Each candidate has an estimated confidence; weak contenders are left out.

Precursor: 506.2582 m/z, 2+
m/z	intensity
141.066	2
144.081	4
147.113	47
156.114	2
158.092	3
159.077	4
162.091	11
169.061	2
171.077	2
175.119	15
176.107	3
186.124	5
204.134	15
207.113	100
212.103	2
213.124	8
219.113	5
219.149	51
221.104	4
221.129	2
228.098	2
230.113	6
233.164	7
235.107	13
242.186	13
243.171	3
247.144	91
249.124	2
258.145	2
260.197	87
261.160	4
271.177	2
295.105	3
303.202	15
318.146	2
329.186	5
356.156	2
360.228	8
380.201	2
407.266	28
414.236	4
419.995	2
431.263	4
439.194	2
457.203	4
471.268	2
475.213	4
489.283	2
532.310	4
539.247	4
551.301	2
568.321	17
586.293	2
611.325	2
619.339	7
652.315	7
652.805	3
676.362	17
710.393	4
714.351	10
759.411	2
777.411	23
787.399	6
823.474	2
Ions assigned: y1 147.113; y2-H2O 186.124; y2 204.134; a2 207.113; b2 235.107; y5-NH3²⁺ 258.145; y3 303.202; b3-H2O 318.146; y8-H2O²⁺ 380.201; y4-NH3 414.236; y4 431.263; y5 532.310; y6 619.339; y7 676.362; y8 777.411
Best candidate: SFTGSTQVGK 99%
Mods: none
Monoisotopic mass: 1010.5033 Da
Error: -1.4 ppm
Backbone bonds with an ion: 8 of 9
Peptide ends: one end was not made by the enzyme

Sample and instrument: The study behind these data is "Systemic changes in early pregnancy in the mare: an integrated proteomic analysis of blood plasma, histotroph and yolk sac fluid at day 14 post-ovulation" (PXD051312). Organism: Equus caballus. The digest was prepared with trypsin. Fragmentation method: HCD.